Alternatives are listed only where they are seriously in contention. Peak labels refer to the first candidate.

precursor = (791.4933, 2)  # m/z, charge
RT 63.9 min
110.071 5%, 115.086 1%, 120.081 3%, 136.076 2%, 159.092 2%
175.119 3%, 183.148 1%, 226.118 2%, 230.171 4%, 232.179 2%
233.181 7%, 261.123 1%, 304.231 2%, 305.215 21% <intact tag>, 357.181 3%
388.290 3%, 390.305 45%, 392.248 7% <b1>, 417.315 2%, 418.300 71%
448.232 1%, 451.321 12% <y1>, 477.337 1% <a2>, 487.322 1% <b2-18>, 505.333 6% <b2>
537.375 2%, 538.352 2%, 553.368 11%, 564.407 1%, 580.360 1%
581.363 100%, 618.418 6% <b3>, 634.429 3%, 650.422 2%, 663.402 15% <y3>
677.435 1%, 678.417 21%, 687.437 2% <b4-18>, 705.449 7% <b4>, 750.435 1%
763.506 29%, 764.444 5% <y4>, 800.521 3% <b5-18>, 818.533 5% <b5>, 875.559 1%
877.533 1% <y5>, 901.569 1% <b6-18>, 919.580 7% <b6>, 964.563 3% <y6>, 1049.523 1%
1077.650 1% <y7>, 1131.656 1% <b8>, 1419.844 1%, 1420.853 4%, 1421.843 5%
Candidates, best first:
#1 [TMTpro]-SLLSLTPDK[TMTpro]: near certain
Theoretical neutral mass: 1580.9635 Da
Bond coverage: 7 of 8
Source protein: Protein FAM83B (FAM83B, Q5T0W9)
Location: 777-785
Organism: Homo sapiens
Measured neutral mass: 1580.972 Da

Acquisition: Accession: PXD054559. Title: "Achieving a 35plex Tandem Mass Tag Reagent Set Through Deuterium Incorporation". The sample analysed here came from Homo sapiens. Recorded for this sample: material: cells. The proteins had been digested by trypsin. The data were collected using HCD fragmentation.